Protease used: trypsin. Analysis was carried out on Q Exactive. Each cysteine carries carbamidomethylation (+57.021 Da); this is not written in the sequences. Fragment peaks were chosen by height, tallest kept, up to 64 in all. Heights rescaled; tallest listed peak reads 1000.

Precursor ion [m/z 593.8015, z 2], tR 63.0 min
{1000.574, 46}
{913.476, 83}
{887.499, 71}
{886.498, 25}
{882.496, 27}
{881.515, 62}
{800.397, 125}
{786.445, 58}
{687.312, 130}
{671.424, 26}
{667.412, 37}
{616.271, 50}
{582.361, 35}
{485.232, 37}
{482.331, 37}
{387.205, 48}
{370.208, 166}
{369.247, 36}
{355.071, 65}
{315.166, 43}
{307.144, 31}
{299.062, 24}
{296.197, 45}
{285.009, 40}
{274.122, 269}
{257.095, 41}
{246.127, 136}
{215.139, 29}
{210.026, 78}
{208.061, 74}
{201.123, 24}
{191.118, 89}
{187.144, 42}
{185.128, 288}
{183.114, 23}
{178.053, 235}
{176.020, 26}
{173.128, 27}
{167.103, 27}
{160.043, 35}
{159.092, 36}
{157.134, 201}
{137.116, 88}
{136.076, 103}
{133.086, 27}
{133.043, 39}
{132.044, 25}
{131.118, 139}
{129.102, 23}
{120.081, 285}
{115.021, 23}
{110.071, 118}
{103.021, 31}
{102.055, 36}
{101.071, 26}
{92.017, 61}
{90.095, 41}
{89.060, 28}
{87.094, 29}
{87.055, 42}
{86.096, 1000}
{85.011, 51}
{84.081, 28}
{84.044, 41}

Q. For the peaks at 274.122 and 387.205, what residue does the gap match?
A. For a gap of 113.083, the match is leucine or isoleucine (L/I), with residue mass 113.084.

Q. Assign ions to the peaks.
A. 185.13 y1 +R(+10); 370.21 y4 +GAG; 485.23 y5 +D; 616.27 y6 +M; 687.31 y7 +A; 800.40 y8 +L; 913.48 y9 +I; 274.12 b2 +IC; 387.21 b3 +I; 246.13 a2; 86.10 L/I immonium; 133.04 C(cam) immonium

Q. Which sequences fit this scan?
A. ICILAMDGAGR(+10)
Confidence in the match: high, 99%